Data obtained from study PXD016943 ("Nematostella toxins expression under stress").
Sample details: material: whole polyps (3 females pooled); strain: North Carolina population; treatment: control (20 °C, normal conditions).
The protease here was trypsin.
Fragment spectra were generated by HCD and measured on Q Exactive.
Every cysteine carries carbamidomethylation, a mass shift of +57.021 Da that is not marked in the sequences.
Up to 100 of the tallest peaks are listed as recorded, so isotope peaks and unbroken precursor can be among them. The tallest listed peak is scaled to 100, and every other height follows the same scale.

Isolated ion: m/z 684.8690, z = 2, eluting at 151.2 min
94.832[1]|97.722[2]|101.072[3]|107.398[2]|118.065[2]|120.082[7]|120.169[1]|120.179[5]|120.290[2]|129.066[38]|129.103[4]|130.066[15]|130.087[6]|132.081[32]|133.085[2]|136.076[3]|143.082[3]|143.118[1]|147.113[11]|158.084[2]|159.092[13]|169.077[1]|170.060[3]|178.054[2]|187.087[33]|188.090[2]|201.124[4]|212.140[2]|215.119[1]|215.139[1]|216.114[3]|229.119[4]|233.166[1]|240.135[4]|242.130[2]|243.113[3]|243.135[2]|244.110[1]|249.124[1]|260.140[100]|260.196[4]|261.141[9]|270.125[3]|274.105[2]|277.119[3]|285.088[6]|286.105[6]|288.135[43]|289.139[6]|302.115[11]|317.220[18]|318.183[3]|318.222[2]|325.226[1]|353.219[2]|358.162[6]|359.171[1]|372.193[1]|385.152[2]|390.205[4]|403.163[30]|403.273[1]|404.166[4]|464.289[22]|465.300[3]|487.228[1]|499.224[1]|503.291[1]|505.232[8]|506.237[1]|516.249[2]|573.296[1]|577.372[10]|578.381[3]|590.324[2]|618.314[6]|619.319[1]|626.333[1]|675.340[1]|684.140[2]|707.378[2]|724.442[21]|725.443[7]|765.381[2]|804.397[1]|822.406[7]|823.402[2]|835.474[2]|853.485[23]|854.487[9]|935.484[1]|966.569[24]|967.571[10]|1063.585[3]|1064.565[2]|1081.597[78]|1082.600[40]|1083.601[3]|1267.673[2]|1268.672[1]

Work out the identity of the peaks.
147.113 y1 +K, 260.196 y2 +I, 317.220 y3 +G, 464.289 y4 +F, 577.372 y5 +L, 724.442 y6 +F, 853.485 y7 +E, 966.569 y8 +L, 1081.597 y9 +D, 1267.673 y10 +W, 288.135 b2 +TW, 403.163 b3 +D, 516.249 b4 +L, 129.103 y1-H2O, 130.087 y1-NH3, 835.474 y7-H2O, 1063.585 y9-H2O, 1064.565 y9-NH3, 270.125 b2-H2O, 385.152 b3-H2O, 260.140 a2, 201.124 DL-CO internal, 215.139 LE-CO internal, 229.119 DL internal, 243.135 LE internal, 249.124 EF-CO internal, 277.119 EF internal, 302.115 WD internal, 318.183 LFG internal, 358.162 DLE internal, 372.193 LEF-H2O internal, 390.205 LEF internal, 503.291 LEFL internal, 505.232 DLEF internal, 120.082 imm(F), 159.092 imm(W), 261.141 a2+i, 289.139 b2+i, 318.222 y3+i, 404.166 b3+i, 506.237 DLEF internal+i, 578.381 y5+i, 725.443 y6+i, 854.487 y7+i, 967.571 y8+i, 1082.600 y9+i, 1083.601 y9+2i, 1268.672 y10+i

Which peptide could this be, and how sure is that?
TWDLEFLFGIK
How sure: 99%
Not ruled out: n/a